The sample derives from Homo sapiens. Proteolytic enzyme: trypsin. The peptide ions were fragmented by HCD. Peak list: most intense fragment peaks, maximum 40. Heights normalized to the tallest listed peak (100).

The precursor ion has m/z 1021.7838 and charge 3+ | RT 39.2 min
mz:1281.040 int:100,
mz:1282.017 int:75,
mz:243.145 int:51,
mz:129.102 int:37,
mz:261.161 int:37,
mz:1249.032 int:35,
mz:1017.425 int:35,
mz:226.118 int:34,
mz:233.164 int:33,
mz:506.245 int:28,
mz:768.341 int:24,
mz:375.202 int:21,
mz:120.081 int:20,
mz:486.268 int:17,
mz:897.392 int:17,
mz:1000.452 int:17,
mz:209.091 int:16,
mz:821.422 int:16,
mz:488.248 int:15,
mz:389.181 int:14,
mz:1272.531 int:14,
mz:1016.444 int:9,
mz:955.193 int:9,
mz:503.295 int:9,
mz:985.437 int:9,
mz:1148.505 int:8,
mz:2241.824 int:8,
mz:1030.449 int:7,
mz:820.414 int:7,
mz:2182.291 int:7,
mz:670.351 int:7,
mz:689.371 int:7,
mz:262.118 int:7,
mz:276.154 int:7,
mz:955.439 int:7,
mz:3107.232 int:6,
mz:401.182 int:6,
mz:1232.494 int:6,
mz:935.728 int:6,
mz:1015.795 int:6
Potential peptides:
#1 LFNKPSIDDSRPM(+15.99)SANEDFDFDTEEK (fairly high)
Error: -5.1 ppm | Share of listed intensity explained: 66% | Backbone bonds with an ion: 9 of 25 | Protein: Putative ankyrin repeat domain-containing protein 26-like protein (ANKRD26P1, Q6NSI1) | Taxon: Homo sapiens
Assigned peaks:
1281.04,y22++
243.15,b2-H2O
129.10,y1-H2O
261.16,b2
1249.03,y22-CH4SO++
1017.43,y17++
233.16,a2
506.25,y4
768.34,y6
375.20,b3
120.08,F immonium
486.27,b4-NH3
1000.45,parent-CH4SO+++
1272.53,y22-NH3++
503.30,b4
1148.51,b20++
1030.45,y8
670.35,b6-NH3
262.12,int(FN)
276.15,y2
1232.49,y21++
1015.80,parent-H2O+++